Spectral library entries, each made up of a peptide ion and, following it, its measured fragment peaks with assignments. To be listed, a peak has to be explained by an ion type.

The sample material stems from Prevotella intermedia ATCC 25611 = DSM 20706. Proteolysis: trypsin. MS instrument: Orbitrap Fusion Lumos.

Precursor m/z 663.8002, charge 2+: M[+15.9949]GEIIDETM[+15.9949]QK
101.071, 46 "immonium Q"
102.055, 48 "immonium E"
129.102, 735 "y1-H2O"
141.066, 88 "b2-CH4SO"
147.112, 86 "y1"
205.064, 658 "b2"
257.161, 49 "y2-H2O"
270.109, 209 "b3-CH4SO"
275.172, 67 "y2"
316.096, 53 "b3-H2O"
334.107, 999 "b3"
383.193, 97 "b4-CH4SO"
419.196, 120 "a4"
422.206, 103 "y3"
447.191, 256 "b4"
459.259, 48 "y4-CH4SO"
523.254, 154 "y4"
588.296, 60 "y5-CH4SO"
631.802, 47 "parent-CH4SO²⁺"
652.297, 142 "y5"
703.325, 237 "y6-CH4SO"
767.323, 473 "y6"
816.408, 322 "y7-CH4SO"
862.393, 45 "y7-H2O"
880.407, 571 "y7"
929.493, 243 "y8-CH4SO"
993.489, 338 "y8"
1058.533, 55 "y9-CH4SO"
1115.557, 45 "y10-CH4SO"
1179.554, 90 "y10"
Chance of being right: 0.99

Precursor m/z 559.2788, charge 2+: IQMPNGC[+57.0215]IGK
84.081, 46 "immonium K-NH3"
86.096, 322 "immonium L/I"
104.053, 20 "immonium M"
129.102, 114 "y1-H2O"
130.086, 23 "y1-NH3"
147.113, 47 "y1"
184.108, 29 "int PN-CO"
204.134, 74 "y2"
212.103, 19 "int PN"
214.155, 44 "a2"
225.124, 182 "b2-NH3"
232.112, 36 "int QM-CO"
242.150, 947 "b2"
260.107, 32 "int QM"
269.125, 23 "int PNG"
317.219, 28 "y3"
364.675, 19 "y7-NH3²⁺"
373.189, 199 "b3"
429.156, 80 "int PNGC[+57.0215]"
438.708, 49 "y8²⁺"
477.250, 22 "y4"
534.271, 84 "y5"
542.240, 58 "int PNGC[+57.0215]I"
648.315, 74 "y6"
728.346, 49 "y7-NH3"
745.368, 999 "y7"
859.388, 30 "y8-NH3"
876.408, 672 "y8"
987.441, 83 "y9-NH3"
1004.467, 30 "y9"
Chance of being right: 0.99

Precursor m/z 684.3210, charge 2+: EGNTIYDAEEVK
129.102, 91 "y1-H2O"
130.086, 38 "y1-NH3"
136.076, 40 "immonium Y"
147.113, 90 "y1"
159.076, 24 "a2"
169.061, 65 "b2-H2O"
187.071, 41 "b2"
187.144, 30 "int TI-CO"
188.103, 23 "int NT-CO"
198.087, 26 "int NT-H2O"
215.139, 26 "int TI"
216.098, 40 "int NT"
246.181, 76 "y2"
273.119, 35 "a3"
283.104, 134 "b3-H2O"
301.115, 59 "b3"
316.114, 31 "int DAE"
357.213, 37 "y3-H2O"
358.161, 23 "int EEV"
375.224, 49 "y3"
384.152, 390 "b4-H2O"
402.162, 122 "b4"
445.157, 79 "int DAEE"
479.178, 31 "int YDAE"
497.236, 87 "b5-H2O"
498.223, 22 "b5-NH3"
504.267, 78 "y4"
575.304, 181 "y5"
690.331, 405 "y6"
835.383, 46 "y7-H2O"
853.394, 999 "y7"
966.478, 218 "y8"
1067.525, 95 "y9"
Chance of being right: 0.99